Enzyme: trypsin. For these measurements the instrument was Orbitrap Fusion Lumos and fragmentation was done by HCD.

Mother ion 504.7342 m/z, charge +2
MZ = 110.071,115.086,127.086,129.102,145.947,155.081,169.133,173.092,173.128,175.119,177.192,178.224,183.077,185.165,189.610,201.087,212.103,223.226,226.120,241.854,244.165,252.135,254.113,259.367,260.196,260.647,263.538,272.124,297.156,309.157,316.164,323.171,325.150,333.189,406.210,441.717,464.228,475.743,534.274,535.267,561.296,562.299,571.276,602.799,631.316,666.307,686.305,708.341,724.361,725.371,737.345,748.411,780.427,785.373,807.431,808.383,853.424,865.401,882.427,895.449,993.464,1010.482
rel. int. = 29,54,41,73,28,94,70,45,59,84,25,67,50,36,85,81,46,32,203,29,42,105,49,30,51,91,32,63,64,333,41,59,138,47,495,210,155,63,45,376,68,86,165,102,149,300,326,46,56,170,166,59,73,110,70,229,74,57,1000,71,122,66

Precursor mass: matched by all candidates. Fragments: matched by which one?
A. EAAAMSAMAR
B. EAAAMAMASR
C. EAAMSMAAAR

Option B, EAAAMAMASR.

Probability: 0.99
Peak identities: 535.267 is y5; 666.307 is y6; 808.383 is y8; 737.345 is y7; 464.228 is y4; 325.150 is b4-H2O; 175.119 is y1; 201.087 is b2; 272.124 is b3; 183.077 is b2-H2O; 254.113 is b3-H2O; 333.189 is y3; 173.092 is a2; 316.164 is y3-NH3